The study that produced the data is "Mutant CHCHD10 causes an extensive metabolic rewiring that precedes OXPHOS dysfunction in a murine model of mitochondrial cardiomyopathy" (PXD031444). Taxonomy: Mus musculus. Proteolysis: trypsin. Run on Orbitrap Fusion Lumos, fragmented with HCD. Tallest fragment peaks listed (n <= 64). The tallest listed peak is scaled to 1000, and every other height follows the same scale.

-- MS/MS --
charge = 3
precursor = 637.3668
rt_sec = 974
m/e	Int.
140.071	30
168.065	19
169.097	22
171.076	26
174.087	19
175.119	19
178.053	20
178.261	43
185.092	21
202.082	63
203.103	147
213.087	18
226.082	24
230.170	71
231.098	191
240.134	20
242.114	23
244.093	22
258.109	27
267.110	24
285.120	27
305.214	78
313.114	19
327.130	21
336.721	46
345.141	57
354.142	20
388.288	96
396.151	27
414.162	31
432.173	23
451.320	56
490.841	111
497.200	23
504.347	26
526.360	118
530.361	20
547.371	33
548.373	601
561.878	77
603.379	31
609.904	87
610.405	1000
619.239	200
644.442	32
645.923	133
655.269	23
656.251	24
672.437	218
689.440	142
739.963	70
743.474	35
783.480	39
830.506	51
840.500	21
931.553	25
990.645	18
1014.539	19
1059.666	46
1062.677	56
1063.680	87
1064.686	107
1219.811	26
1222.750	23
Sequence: TENSTSAPAAK(+304.21)PK(+304.21)
Probability correct: 99%
Modified residues: a TMTpro tag on K11 and a TMTpro tag on K13 | Elemental formula: C70[13C]14H142N18[15N]4O27 | Precursor mass error: +1.0 ppm | Share of listed intensity explained: 70% | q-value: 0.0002 | Measured neutral mass: 1909.079 Da | Residues the ladder does not order: T1-E2
Fragment annotation:
451.320 → y1+ +K(+304.21)
548.373 → y2+ +P
490.841 → y3++ +K(+304.21)
526.360 → y4++ +A
561.878 → y5++ +A
1219.811 → y6+ +P
610.405 → y6++
645.923 → y7++ +A
689.440 → y8++ +S
739.963 → y9++ +T
783.480 → y10++ +S
840.500 → y11++ +N
231.098 → b2+ +TE
345.141 → b3+ +N
432.173 → b4+ +S
530.361 → y2-H2O+
213.087 → b2-H2O+
327.130 → b3-H2O+
414.162 → b4-H2O+
203.103 → a2+
169.097 → internal-AP
174.087 → internal-NS-CO
202.082 → internal-NS
226.082 → internal-EN-H2O
240.134 → internal-APA
244.093 → internal-EN
504.347 → internal-AK(+304.21)
672.437 → internal-PAAK(+304.21)
305.214 → whole tag